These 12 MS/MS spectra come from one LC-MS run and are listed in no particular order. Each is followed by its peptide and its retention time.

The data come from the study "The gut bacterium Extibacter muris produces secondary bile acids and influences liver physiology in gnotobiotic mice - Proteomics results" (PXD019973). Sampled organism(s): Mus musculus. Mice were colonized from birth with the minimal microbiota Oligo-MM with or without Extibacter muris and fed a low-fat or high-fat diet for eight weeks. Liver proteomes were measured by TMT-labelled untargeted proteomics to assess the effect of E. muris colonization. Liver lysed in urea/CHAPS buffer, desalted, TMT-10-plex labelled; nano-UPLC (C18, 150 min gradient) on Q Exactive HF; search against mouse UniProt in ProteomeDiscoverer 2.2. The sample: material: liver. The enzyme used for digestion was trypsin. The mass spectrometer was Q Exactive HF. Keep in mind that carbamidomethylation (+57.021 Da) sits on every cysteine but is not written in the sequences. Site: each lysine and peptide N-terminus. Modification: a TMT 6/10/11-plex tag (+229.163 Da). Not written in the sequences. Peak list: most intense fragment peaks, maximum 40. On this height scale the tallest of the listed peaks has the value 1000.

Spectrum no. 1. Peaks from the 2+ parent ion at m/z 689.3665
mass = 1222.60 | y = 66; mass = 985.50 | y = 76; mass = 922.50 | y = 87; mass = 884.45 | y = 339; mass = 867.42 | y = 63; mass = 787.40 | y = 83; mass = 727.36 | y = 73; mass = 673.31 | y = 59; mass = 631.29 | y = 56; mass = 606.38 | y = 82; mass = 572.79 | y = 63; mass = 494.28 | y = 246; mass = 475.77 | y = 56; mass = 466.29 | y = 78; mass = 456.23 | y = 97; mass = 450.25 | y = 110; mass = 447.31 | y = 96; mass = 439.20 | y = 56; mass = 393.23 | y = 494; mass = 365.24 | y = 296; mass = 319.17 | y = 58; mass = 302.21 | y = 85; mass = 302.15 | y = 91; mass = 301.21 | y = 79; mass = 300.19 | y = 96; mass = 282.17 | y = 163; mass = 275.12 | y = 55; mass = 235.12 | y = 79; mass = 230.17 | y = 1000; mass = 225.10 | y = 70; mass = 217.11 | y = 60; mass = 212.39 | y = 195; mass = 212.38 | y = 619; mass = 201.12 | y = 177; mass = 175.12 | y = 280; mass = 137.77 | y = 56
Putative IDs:
1. YTPPPHHSGR, firm
Fragment matches: 175.12 (y1), 225.10 (HS internal), 230.17 (whole tag), 235.12 (PH internal), 275.12 (HH internal), 302.15 (y3-NH3), 319.17 (y3), 365.24 (a1), 393.23 (b1), 439.20 (y4-NH3), 456.23 (y4), 466.29 (a2), 494.28 (b2), 673.31 (y6-NH3), 787.40 (y7), 867.42 (y8-NH3), 884.45 (y8), 922.50 (b6), 985.50 (y9)
Elution time: 14.8 minutes

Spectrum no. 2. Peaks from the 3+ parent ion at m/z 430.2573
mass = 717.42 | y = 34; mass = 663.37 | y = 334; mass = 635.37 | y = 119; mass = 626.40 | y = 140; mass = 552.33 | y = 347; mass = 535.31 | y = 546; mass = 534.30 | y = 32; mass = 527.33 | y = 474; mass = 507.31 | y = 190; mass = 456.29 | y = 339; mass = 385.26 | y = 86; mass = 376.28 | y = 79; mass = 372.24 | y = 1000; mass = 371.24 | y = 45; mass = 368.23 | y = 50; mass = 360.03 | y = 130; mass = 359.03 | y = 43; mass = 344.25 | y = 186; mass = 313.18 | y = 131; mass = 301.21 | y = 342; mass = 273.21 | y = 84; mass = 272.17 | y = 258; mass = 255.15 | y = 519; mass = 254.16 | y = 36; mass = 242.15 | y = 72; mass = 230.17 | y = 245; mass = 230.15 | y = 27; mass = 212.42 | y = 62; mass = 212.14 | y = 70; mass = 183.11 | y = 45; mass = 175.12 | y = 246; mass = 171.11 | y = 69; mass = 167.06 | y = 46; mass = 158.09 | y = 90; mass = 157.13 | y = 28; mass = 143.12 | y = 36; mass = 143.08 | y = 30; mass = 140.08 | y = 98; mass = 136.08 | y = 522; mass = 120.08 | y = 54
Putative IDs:
1. AAYQVAALPR, firm
Fragment matches: 136.08 (immonium Y), 143.08 (AA internal), 143.12 (VA-CO internal), 158.09 (y1-NH3), 171.11 (VA internal), 175.12 (y1), 230.17 (whole tag), 242.15 (VAA internal), 254.16 (y2-H2O), 255.15 (y2-NH3), 272.17 (y2), 273.21 (a1), 301.21 (b1), 344.25 (a2), 368.23 (y3-NH3), 372.24 (b2), 385.26 (y3), 456.29 (y4), 507.31 (a3), 527.33 (y5), 535.31 (b3), 626.40 (y6), 635.37 (a4), 663.37 (b4)
Elution time: 55.9 minutes

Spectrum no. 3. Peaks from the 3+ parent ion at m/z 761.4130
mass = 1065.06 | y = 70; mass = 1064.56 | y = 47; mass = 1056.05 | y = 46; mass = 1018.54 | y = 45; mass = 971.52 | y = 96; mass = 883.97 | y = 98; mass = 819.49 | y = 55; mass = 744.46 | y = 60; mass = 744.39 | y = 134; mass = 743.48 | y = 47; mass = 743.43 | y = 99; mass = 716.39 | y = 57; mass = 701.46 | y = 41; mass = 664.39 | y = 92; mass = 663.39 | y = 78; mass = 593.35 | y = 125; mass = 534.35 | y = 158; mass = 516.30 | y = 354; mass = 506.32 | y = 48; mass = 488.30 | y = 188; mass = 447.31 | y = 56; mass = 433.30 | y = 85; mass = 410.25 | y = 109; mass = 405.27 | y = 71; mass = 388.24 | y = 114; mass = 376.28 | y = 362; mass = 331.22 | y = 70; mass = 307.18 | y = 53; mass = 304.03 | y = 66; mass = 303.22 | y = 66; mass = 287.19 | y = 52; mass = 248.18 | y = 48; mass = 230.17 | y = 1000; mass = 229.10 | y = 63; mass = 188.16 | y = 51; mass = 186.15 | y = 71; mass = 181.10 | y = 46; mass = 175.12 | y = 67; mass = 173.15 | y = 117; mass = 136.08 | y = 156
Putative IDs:
1. TGQPMINLYTDRETGK, firm
Fragment matches: 136.08 (immonium Y), 229.10 (PM internal), 230.17 (whole tag), 303.22 (a1), 331.22 (b1), 376.28 (y1), 388.24 (b2), 410.25 (y5++), 433.30 (y2), 488.30 (a3), 516.30 (b3), 534.35 (y3), 663.39 (y4), 716.39 (a5), 744.39 (b5), 819.49 (y5), 883.97 (y13++), 971.52 (b7), 1018.54 (y7-NH3)
Elution time: 61.9 minutes

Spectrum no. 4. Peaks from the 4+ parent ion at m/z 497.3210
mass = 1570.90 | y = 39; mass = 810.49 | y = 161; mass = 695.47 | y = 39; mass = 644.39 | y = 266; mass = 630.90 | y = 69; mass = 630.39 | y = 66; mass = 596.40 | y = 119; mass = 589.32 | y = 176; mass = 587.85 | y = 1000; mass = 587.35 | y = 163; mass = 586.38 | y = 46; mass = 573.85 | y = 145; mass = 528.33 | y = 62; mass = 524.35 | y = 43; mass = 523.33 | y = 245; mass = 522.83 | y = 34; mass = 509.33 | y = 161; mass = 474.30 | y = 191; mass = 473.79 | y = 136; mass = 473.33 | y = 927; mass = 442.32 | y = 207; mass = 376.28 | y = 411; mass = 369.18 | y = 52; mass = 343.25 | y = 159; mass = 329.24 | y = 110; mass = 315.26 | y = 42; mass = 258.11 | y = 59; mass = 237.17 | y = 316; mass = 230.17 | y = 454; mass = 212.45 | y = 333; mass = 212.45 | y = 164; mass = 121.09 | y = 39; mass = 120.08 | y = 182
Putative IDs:
1. LMDKVELLLPK, firm
Fragment matches: 230.17 (whole tag), 237.17 (y2++), 315.26 (a1), 343.25 (b1), 376.28 (y1), 473.33 (y2), 473.79 (b4++), 474.30 (b2), 523.33 (b5++), 586.38 (KVE internal), 587.85 (b6++), 589.32 (b3), 644.39 (b7++)
Elution time: 98.7 minutes

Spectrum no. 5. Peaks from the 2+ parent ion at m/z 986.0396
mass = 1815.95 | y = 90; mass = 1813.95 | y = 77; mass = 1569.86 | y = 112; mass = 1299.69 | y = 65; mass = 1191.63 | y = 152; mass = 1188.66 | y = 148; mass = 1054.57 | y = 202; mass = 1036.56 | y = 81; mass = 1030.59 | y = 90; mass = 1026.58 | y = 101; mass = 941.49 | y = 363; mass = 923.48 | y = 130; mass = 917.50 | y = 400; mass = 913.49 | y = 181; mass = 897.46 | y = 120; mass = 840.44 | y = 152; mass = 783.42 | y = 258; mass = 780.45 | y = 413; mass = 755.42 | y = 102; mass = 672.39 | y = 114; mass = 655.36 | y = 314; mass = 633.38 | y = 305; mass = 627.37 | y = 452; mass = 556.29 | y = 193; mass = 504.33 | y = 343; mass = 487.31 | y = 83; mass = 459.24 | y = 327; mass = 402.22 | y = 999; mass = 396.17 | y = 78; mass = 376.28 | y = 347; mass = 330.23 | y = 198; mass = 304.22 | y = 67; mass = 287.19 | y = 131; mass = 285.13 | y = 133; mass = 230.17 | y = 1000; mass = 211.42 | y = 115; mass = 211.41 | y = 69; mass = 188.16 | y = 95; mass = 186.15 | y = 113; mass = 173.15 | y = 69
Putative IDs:
1. GDGPVQGTIHFEQK, firm
Fragment matches: 230.17 (whole tag), 285.13 (HF internal), 287.19 (b1), 376.28 (y1), 402.22 (b2), 459.24 (b3), 487.31 (y2-NH3), 504.33 (y2), 556.29 (b4), 627.37 (a5), 633.38 (y3), 655.36 (b5), 755.42 (a6), 780.45 (y4), 783.42 (b6), 840.44 (b7), 913.49 (a8), 917.50 (y5), 923.48 (b8-H2O), 941.49 (b8), 1026.58 (a9), 1030.59 (y6), 1036.56 (b9-H2O), 1054.57 (b9), 1188.66 (y8), 1191.63 (b10), 1299.69 (y9-NH3), 1569.86 (y12)
Elution time: 54.5 minutes

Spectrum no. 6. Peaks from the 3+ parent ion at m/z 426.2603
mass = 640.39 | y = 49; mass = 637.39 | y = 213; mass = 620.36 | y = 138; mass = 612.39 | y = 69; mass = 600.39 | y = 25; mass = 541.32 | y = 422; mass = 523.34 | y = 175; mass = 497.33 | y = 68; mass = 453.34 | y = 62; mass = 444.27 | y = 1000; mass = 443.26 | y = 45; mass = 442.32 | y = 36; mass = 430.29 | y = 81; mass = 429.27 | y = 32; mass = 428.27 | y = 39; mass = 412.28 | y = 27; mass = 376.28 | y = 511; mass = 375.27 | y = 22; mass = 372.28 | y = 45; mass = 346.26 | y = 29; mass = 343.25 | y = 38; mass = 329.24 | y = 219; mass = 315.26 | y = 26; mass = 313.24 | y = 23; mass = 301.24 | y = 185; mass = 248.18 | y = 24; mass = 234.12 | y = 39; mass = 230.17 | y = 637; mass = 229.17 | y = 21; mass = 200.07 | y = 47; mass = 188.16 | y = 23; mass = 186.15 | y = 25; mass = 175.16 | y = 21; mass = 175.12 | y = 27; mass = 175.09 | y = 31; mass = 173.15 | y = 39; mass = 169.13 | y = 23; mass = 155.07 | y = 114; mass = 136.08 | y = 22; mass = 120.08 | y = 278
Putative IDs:
1. VDPVNFK, firm
Fragment matches: 120.08 (immonium F), 230.17 (whole tag), 301.24 (a1), 329.24 (b1), 376.28 (y1), 444.27 (b2), 523.34 (y2), 541.32 (b3), 612.39 (a4), 620.36 (y3-NH3), 637.39 (y3), 640.39 (b4)
Elution time: 64.5 minutes

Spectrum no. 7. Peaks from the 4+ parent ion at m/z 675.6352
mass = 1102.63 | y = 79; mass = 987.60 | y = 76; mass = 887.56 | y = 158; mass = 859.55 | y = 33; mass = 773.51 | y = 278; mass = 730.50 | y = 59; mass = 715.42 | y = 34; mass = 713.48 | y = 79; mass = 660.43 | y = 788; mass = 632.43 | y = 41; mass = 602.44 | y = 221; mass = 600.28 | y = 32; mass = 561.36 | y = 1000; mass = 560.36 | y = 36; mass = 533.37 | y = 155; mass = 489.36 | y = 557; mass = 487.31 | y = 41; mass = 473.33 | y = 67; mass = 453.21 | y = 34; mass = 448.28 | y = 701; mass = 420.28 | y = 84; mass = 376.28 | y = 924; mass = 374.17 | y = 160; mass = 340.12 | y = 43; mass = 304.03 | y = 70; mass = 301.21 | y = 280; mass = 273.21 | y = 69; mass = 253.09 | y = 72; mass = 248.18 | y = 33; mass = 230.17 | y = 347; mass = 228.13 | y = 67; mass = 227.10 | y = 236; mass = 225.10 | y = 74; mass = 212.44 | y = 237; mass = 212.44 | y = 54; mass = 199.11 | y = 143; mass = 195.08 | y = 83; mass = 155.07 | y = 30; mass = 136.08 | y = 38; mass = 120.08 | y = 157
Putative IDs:
1. AFIVLNPEFLSHDQEQLIK, firm
Fragment matches: 120.08 (immonium F), 199.11 (PE-CO internal), 225.10 (SH internal), 227.10 (PE internal), 228.13 (LN internal), 230.17 (whole tag), 253.09 (HD internal), 273.21 (a1), 301.21 (b1), 340.12 (SHD internal), 374.17 (PEF internal), 376.28 (y1), 420.28 (a2), 448.28 (b2), 453.21 (LSHD internal), 489.36 (y2), 533.37 (a3), 561.36 (b3), 602.44 (y3), 632.43 (a4), 660.43 (b4), 713.48 (y4-NH3), 730.50 (y4), 773.51 (b5), 859.55 (y5), 887.56 (b6), 987.60 (y6), 1102.63 (y7)
Elution time: 98.8 minutes

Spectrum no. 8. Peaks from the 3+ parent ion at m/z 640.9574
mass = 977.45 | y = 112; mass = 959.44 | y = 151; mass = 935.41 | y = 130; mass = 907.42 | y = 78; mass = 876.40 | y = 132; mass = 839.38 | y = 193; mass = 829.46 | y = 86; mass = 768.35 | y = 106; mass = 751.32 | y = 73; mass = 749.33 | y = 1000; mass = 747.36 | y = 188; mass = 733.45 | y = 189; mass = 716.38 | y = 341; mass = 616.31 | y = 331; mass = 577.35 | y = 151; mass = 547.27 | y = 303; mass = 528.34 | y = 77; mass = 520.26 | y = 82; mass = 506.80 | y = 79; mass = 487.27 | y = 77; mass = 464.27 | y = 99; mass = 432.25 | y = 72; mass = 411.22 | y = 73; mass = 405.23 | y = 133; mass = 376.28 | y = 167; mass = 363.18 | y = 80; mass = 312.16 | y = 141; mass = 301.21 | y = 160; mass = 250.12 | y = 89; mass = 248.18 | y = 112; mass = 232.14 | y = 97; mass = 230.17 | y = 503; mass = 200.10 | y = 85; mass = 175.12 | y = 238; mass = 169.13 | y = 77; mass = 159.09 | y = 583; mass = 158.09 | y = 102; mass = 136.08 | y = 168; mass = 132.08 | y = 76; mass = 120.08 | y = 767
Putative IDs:
1. AMDSDWFAQNYMGR, firm
Fragment matches: 120.08 (immonium F), 136.08 (immonium Y), 158.09 (y1-NH3), 159.09 (immonium W), 175.12 (y1), 200.10 (AQ internal), 230.17 (whole tag), 232.14 (y2), 301.21 (b1), 363.18 (y3), 432.25 (b2), 547.27 (b3), 749.33 (b5), 751.32 (y6-NH3), 768.35 (y6), 839.38 (y7), 907.42 (a6), 935.41 (b6)
Elution time: 86.4 minutes

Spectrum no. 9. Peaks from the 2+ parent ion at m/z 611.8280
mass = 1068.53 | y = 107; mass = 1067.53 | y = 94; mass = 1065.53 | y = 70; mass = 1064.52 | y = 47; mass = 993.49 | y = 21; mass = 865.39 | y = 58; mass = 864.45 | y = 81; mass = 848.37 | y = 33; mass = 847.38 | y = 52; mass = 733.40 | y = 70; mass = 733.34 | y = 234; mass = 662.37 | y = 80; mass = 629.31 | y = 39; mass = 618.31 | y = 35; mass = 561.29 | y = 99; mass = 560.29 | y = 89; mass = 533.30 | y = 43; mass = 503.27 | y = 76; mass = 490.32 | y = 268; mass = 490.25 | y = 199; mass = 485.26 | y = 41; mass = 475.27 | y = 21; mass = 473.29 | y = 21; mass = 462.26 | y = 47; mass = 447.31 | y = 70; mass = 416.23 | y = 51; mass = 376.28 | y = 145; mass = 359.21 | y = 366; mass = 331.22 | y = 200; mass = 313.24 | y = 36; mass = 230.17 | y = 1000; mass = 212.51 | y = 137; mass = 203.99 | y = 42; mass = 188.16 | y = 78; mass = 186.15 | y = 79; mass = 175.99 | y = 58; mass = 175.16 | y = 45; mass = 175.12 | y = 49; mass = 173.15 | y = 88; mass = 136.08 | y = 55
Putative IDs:
1. EMAGDNK, firm
Fragment matches: 230.17 (whole tag), 331.22 (a1), 359.21 (b1), 376.28 (y1), 462.26 (a2), 473.29 (y2-NH3), 490.25 (b2), 490.32 (y2), 533.30 (a3), 561.29 (b3), 618.31 (b4), 662.37 (y4), 733.34 (b5), 733.40 (y5), 847.38 (b6), 864.45 (y6)
Elution time: 32.0 minutes

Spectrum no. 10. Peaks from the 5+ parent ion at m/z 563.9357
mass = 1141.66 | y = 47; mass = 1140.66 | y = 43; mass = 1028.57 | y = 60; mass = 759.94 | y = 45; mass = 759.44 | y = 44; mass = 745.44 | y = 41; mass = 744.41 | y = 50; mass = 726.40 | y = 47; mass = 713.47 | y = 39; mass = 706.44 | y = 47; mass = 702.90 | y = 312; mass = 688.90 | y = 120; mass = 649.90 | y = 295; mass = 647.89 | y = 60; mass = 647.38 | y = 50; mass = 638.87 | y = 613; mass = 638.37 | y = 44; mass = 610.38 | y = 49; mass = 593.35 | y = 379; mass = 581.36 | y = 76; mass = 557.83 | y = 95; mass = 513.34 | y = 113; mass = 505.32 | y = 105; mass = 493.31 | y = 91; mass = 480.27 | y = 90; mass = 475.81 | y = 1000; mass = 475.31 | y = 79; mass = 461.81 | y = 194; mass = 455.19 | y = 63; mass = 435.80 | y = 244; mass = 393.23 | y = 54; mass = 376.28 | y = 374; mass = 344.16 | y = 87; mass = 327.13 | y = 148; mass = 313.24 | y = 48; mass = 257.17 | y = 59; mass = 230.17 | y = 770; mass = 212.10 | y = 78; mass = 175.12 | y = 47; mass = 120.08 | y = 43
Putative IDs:
1. YSLKPNDQILAEDKHK, firm
Fragment matches: 212.10 (PN internal), 230.17 (whole tag), 257.17 (y2++), 327.13 (PND internal), 376.28 (y1), 393.23 (b1), 435.80 (y3++), 455.19 (PNDQ internal), 475.81 (b4++), 480.27 (b2), 493.31 (y4++), 513.34 (y2), 557.83 (y5++), 581.36 (b6++), 593.35 (b3), 638.87 (b7++), 649.90 (y7++), 702.90 (b8++), 706.44 (y8++), 759.44 (b9++), 759.94 (b9++ isotope)
Elution time: 56.6 minutes

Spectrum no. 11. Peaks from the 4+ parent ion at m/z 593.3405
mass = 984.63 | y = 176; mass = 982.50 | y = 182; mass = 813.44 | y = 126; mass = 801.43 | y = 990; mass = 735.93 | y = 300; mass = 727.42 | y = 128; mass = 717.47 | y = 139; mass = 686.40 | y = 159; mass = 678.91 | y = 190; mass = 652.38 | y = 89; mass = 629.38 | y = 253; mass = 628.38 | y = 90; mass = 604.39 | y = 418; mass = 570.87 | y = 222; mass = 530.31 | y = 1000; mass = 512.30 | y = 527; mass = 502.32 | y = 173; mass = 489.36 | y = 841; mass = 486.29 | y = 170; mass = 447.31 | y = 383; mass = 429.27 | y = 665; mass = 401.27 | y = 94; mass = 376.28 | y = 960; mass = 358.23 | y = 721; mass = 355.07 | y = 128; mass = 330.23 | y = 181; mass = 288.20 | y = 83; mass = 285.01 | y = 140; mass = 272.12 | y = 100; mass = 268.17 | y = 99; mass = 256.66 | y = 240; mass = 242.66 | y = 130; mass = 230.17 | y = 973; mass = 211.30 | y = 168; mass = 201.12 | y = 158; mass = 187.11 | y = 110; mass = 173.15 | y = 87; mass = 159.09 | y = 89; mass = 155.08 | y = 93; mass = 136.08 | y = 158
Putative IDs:
1. QATVGDVNTDRPGLLDLK, firm
Fragment matches: 155.08 (PG internal), 201.12 (TV internal), 230.17 (whole tag), 268.17 (PGL internal), 272.12 (VGD internal), 330.23 (a1), 358.23 (b1), 376.28 (y1), 401.27 (a2), 429.27 (b2), 489.36 (y2), 502.32 (a3), 512.30 (b3-H2O), 530.31 (b3), 570.87 (y8++), 604.39 (y3), 628.38 (y9++), 629.38 (b4), 678.91 (y10++), 686.40 (b5), 717.47 (y4), 727.42 (y11-NH3++), 735.93 (y11++), 801.43 (b6), 984.63 (y7)
Elution time: 71.3 minutes

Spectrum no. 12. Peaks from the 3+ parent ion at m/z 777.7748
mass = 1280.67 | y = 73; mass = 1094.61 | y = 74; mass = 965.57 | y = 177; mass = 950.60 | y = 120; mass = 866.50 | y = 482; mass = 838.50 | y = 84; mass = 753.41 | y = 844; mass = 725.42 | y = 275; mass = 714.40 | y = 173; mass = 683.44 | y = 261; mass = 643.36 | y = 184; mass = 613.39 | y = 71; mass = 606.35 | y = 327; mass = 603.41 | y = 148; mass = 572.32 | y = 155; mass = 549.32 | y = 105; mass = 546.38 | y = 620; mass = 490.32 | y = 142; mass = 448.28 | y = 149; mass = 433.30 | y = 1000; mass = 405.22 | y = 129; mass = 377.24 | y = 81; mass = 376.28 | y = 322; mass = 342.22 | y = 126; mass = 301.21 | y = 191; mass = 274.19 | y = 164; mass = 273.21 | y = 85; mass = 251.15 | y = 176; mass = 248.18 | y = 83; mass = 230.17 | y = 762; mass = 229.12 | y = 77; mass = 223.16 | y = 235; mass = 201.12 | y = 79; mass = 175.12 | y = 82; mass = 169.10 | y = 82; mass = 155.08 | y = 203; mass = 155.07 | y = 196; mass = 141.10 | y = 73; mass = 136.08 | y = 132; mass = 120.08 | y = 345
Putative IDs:
1. AFTGFIVEADTPGIHIGK, firm
Fragment matches: 120.08 (immonium F), 155.08 (PG internal), 201.12 (VE-CO internal), 223.16 (IH-CO internal), 229.12 (VE internal), 230.17 (whole tag), 251.15 (IH internal), 273.21 (a1), 301.21 (b1), 342.22 (y4++), 376.28 (y1), 405.22 (PGIH internal), 433.30 (y2), 448.28 (b2), 546.38 (y3), 549.32 (b3), 606.35 (b4), 683.44 (y4), 725.42 (a5), 753.41 (b5), 838.50 (a6), 866.50 (b6), 950.60 (y7), 965.57 (b7), 1094.61 (b8), 1280.67 (b10)
Elution time: 90.5 minutes